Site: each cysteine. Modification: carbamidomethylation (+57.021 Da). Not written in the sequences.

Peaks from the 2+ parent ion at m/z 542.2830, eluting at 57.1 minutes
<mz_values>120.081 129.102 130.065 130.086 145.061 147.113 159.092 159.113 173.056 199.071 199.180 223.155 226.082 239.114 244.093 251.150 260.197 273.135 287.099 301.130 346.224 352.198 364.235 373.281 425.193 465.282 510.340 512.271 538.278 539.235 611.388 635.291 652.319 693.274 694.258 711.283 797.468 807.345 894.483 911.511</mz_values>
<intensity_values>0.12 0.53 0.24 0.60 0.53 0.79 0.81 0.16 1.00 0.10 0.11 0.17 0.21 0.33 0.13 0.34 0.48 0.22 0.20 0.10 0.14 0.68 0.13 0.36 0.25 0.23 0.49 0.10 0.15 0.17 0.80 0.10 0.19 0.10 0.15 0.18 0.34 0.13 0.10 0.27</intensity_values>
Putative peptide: (carb)-ENWTHLLK - firm, 99%
PTMs: carbamylation on the N-terminus | Chemical formula: C49H74N14O14 | Calculated mass: 1082.5509 Da | Precursor error: +0.5 ppm | Backbone bonds with an ion: 7 of 7 | Organism: Homo sapiens | Measured neutral mass: 1082.551 Da
Peak assignments:
y1-H2O: 129.102
y1-NH3: 130.086
a1: 145.061
y1: 147.113
Imm-W: 159.092
b1: 173.056
internal-HL-CO: 223.155
internal-TH: 239.114
internal-HL: 251.150
y2: 260.197
internal-NW-CO: 273.135
b2: 287.099
internal-NW: 301.130
internal-THL: 352.198
internal-HLL: 364.235
y3: 373.281
internal-WTH: 425.193
internal-THLL: 465.282
y4: 510.340
internal-WTHL: 538.278
internal-NWTH: 539.235
y5: 611.388
b5-H2O: 693.274
b5-NH3: 694.258
b5: 711.283
y6: 797.468
b6-NH3: 807.345
y7-NH3: 894.483
y7: 911.511

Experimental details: This one is from Homo sapiens. Enzyme used for proteolysis: trypsin. Fragmentation type: HCD.